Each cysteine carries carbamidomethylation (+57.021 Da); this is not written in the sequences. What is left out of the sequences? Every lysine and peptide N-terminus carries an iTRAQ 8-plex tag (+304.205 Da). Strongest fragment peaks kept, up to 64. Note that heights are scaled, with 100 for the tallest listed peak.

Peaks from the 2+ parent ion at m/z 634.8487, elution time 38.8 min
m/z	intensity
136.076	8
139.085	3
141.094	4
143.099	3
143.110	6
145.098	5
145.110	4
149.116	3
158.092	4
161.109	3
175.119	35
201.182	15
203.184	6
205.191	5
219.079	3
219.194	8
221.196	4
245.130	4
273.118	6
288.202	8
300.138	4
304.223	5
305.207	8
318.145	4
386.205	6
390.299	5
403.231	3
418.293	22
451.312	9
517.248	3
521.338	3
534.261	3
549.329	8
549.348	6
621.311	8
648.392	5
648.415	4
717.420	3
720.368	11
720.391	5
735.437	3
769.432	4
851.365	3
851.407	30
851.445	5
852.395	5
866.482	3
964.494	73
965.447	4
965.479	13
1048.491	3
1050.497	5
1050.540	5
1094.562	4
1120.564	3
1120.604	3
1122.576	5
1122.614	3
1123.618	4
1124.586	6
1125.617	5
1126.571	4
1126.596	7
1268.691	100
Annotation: {"158.092": "y1-NH3", "175.119": "y1", "273.118": "y2-NH3", "386.205": "y3-NH3", "390.299": "a1", "403.231": "y3", "418.293": "b1", "517.248": "y4-NH3", "521.338": "a2", "534.261": "y4", "549.329": "b2", "621.311": "y5", "648.415": "b3", "717.420": "b4-H2O", "720.368": "y6", "735.437": "b4", "851.407": "y7", "866.482": "b5", "1268.691": "prec"}
Proposed sequence: LMVSMLDR
How sure: near certain, 99%
Next best: n/a
Elemental formula: C47[13C]7H97N14[15N]O15S2; Monoisotopic mass: 1267.6935 Da; Error: -8.4 ppm; Bonds covered: 6 of 7; From protein: EF-hand domain-containing protein (SRI, A0ABI7WBZ3); Protein positions: 126-133; Protein's organism: Felis catus; Neutral mass: 1267.683 Da

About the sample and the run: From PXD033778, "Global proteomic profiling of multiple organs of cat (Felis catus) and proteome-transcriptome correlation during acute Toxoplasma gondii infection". Material from Felis catus was analysed. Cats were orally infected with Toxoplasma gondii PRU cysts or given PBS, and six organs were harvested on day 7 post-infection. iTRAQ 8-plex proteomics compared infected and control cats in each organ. Sample conditions: time: 7 days post-infection. The enzyme used for digestion was trypsin. Mass spectrometer used: TripleTOF 5600.